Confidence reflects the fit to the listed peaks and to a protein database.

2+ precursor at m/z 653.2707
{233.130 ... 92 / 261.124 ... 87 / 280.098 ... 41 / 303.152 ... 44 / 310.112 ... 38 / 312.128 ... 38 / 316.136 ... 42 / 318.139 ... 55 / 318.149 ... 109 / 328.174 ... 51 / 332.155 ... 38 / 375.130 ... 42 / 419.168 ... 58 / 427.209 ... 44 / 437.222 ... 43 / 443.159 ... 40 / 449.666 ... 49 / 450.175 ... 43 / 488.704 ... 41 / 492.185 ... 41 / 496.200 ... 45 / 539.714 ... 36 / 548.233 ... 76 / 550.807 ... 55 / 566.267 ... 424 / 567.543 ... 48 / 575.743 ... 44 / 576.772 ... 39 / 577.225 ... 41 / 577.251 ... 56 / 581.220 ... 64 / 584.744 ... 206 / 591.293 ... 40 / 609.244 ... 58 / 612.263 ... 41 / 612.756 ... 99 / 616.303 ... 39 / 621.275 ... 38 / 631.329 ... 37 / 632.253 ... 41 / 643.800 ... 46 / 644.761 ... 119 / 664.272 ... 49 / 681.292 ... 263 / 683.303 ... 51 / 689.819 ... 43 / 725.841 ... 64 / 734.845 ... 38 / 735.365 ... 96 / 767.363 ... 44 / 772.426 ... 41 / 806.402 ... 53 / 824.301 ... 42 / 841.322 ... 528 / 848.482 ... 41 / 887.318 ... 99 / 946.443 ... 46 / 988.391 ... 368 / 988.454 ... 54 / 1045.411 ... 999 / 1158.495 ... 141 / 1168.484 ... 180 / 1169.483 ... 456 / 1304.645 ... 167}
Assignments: 233.130 a2; 261.124 b2; 318.149 b3; 566.267 y4; 644.761 parent-NH3 2+; 664.272 y5-NH3; 681.292 y5; 824.301 y6-NH3; 841.322 y6; 988.391 y7; 1045.411 y8; 1158.495 y9
ID: M[Oxidation]LGFC[Carbamidomethyl]DYNNR (confidence 0.99)
Modifications: oxidation on M1 and carbamidomethylation on C5; Calculated monoisotopic mass: 1304.5278 Da; Cleavages seen: 6 of 9; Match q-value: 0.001; Protein: Complement C1q subcomponent subunit A (c1qa, A0A8L0DNC8); Protein positions: 210-219; Order not fixed by the main ion series: Y7-R10

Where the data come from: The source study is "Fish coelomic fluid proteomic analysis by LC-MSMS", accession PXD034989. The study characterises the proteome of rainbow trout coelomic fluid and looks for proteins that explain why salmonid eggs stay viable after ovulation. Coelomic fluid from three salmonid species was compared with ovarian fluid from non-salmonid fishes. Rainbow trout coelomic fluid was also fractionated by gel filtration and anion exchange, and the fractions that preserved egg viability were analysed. Digestion protease: trypsin. Instrument used: timsTOF Pro.